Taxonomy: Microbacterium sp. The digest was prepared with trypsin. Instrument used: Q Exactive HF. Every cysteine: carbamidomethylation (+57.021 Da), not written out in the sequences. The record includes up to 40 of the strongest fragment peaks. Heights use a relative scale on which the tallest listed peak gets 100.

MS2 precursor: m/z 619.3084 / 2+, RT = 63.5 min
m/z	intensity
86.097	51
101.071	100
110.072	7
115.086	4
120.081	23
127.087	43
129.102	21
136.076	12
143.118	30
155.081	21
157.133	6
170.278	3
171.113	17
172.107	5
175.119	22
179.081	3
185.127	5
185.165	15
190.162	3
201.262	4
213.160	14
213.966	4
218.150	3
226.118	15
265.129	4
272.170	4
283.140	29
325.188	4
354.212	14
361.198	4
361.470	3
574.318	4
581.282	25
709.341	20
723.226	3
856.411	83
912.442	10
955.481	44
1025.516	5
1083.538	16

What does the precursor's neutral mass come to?
The expression (m/z − 1.00728) × 2 evaluates to 1236.602 Da.

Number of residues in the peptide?
Peptide length = 10 residues.

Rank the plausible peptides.
GPQVFQGYWR - confident, 99%

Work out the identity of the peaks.
175.119: y1; 361.198: y2; 581.282: y4; 709.341: y5; 856.411: y6; 955.481: y7; 1083.538: y8; 155.081: b2; 283.140: b3; 265.129: b3-H2O; 127.087: a2; 226.118: internal-PQ; 325.188: internal-PQV; 101.071: immonium Q; 120.081: immonium F; 136.076: immonium Y

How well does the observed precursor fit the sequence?
We calculate m/z 619.3093, so the error is -1.4 ppm.

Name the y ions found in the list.
y1, y2, y4, y5, y6, y7 and y8.

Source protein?
Long-chain-fatty-acid--CoA ligase (NMQ05_04965, A0ACD4B8N6, Microbacterium maritypicum), residues 418 to 427.

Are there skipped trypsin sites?
Zero missed sites.